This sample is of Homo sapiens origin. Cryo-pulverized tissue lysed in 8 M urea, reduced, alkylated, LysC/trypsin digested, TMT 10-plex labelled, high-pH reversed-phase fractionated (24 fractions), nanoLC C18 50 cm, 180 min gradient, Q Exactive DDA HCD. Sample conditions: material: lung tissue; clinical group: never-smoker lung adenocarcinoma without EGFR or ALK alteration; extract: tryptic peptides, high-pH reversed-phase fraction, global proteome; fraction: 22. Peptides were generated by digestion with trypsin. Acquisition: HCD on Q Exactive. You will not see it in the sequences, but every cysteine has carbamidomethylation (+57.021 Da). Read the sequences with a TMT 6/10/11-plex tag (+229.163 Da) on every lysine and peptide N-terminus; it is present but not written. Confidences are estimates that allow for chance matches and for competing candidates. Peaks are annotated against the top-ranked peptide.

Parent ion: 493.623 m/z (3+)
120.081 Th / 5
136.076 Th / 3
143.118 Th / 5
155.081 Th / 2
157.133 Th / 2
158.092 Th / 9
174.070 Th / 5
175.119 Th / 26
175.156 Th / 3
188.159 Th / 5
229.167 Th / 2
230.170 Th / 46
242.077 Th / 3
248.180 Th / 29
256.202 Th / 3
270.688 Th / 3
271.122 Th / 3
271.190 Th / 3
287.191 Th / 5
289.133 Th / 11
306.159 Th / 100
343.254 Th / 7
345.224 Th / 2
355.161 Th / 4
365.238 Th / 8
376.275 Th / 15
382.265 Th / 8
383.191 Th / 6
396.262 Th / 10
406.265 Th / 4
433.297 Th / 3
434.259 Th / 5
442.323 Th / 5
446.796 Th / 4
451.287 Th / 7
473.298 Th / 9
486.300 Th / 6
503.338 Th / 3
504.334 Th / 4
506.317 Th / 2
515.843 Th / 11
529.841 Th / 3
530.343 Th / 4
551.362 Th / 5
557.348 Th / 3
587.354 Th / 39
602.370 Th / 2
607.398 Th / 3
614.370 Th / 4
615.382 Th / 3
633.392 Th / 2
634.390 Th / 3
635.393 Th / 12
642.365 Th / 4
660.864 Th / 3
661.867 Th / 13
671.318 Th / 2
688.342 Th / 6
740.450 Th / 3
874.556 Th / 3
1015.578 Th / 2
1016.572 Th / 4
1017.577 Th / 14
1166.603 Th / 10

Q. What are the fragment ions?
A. 175.119 (y1 +R), 306.159 (y2 +M), 688.342 (y6), 287.191 (b1 +G), 434.259 (b2 +F), 396.262 (b3++ +K), 473.298 (b5++ +PG), 529.841 (b6++ +L), 587.354 (b7++ +D), 158.092 (y1-NH3), 289.133 (y2-NH3), 671.318 (y6-NH3), 406.265 (a2), 155.081 (internal PG), 383.191 (internal PGLD), 120.081 (immonium F), 230.170 (whole tag), 530.343 (b6++ isotope)

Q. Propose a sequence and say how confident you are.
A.
- GFKPGLDMR (99%)

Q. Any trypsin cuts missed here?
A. None present.

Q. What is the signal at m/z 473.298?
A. The peak at m/z 473.298 is assigned to b5++, which represents the first 5 residues (GFKPG), charge 2+.

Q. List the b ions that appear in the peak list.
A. b1, b2, b3, b5, b6 and b7.